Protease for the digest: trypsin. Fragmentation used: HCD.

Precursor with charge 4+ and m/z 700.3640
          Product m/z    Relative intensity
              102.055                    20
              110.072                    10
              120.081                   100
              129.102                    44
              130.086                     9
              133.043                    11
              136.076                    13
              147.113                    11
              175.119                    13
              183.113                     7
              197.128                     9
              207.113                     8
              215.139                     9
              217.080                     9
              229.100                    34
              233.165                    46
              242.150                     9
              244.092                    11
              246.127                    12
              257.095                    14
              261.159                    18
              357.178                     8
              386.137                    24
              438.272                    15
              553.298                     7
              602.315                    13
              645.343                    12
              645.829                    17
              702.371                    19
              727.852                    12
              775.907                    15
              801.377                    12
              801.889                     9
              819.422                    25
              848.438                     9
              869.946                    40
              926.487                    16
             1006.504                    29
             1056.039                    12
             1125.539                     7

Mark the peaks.
175.119 [y1] | 645.343 [y5] | 602.315 [y10(2+)] | 645.829 [y11(2+)] | 702.371 [y12(2+)] | 775.907 [y13(2+)] | 819.422 [y14(2+)] | 869.946 [y15(2+)] | 926.487 [y16(2+)] | 1006.504 [y17(2+)] | 1056.039 [y18(2+)] | 261.159 [b2] | 233.165 [a2] | 197.128 [int IT-H2O] | 215.139 [int IT] | 242.150 [int AGL] | 244.092 [int EN] | 357.178 [int DAGL] | 102.055 [Imm-E] | 120.081 [Imm-F] | 133.043 [Imm-C(cam)]

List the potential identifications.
{"LFADAGLVC[Carbamidomethyl]ITSFISPFAKDRENAR": "99%"}

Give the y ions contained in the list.
y1, y5, y10, y11, y12, y13, y14, y15, y16, y17 and y18.

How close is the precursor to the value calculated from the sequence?
Error +1.7 ppm vs. calculated m/z 700.3628.

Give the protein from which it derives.
Bifunctional 3'-phosphoadenosine 5'-phosphosulfate synthase 2 (PAPSS2, O95340), residues 109 to 133.